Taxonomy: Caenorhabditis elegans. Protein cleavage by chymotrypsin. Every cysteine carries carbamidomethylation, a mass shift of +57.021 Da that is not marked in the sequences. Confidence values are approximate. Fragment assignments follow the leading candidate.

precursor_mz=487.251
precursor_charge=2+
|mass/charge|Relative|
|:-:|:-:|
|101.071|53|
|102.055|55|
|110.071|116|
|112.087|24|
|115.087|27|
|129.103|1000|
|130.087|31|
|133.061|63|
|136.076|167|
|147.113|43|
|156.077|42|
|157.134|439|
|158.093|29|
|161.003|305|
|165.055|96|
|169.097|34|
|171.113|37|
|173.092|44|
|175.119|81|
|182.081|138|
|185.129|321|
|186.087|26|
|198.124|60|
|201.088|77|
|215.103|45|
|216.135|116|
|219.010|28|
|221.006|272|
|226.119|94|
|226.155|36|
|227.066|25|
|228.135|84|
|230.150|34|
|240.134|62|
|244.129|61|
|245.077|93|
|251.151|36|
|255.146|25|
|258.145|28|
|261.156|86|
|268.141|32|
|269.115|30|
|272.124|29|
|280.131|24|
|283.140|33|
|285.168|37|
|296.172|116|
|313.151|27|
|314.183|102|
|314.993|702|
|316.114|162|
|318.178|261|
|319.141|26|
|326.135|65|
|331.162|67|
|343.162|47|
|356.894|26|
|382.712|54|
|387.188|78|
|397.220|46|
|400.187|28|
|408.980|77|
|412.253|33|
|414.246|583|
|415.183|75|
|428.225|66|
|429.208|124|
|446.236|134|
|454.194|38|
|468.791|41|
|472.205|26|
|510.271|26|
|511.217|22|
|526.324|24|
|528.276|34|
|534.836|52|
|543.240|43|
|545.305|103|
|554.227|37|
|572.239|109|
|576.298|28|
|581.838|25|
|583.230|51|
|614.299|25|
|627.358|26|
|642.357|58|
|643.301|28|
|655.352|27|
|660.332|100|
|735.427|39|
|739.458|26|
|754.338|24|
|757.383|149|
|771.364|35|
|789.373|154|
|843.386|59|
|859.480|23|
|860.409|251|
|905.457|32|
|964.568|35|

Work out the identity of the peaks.
mz,ion
157.134,a2
185.129,b2
318.178,y3
860.409,y8
316.114,int. AED
789.373,y7
446.236,y4
429.208,y4-NH3
545.305,y5
314.183,int. QGK
660.332,y6
261.156,y2
415.183,int. AEDV
428.225,y4-H2O
133.061,y1
244.129,y2-NH3
843.386,y8-NH3
102.055,E immonium
101.071,Q immonium
343.162,int. DVQ
771.364,y7-H2O
643.301,y6-NH3
472.205,int. EDVQ

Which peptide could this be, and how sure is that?
IAEDVQGKN
Probability: 99%